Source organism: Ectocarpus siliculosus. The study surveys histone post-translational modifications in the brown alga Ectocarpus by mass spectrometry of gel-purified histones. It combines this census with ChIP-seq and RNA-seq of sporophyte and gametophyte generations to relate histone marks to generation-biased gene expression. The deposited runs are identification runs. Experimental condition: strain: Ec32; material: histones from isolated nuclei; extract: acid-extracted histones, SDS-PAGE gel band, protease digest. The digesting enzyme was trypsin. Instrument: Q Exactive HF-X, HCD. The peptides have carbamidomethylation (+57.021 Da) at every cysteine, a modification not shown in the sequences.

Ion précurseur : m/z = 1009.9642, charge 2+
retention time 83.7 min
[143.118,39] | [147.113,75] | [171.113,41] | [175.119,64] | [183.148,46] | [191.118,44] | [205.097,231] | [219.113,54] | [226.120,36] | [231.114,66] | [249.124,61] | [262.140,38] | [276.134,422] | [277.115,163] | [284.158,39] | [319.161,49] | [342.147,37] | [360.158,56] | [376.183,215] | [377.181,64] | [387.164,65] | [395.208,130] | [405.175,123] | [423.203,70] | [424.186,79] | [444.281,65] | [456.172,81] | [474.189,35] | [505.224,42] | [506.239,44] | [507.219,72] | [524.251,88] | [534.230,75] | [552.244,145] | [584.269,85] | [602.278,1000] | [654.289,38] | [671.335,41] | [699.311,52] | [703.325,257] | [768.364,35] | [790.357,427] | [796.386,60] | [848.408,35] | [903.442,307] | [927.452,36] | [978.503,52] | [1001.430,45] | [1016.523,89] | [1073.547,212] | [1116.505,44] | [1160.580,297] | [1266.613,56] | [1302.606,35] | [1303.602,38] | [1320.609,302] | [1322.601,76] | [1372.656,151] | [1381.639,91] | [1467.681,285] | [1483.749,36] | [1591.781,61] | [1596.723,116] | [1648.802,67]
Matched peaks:
143.118,int GL-CO
147.113,y1
171.113,int GL
191.118,int AF-CO
205.097,b2
219.113,int AF
262.140,y2
276.134,b3
319.161,y3
376.183,y4
395.208,a4
405.175,int GAFE
423.203,b4
424.186,int FEF
456.172,int PEGGD
505.224,y5
524.251,a5
534.230,b5-H2O
552.244,b5
584.269,y6-H2O
602.278,y6
699.311,b6
703.325,y7
790.357,y8
903.442,y9
1016.523,y10
1073.547,y11
1160.580,y12
1302.606,y13-H2O
1303.602,y13-H2O M+1
1320.609,y13
1467.681,y14
1596.723,y15
Possible sequences:
  FGAFEFCSGLLSTPEGGDK	very high
Formula: C90H131N21O30S | Calculated mass: 2017.9091 Da | Mass error: +2.3 ppm | Explained intensity: 75% | Cleavages seen: 17 of 18 | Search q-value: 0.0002 | Protein: Similar to Solute carrier family 25 (Mitochondrial carrier citrate transporter), member 1 (Esi_0166_0030, D7FMB0) | Residues: 85-103 | Species: Ectocarpus siliculosus | Neutral mass: 2017.914 Da | Order not fixed by the main ion series: F1-G2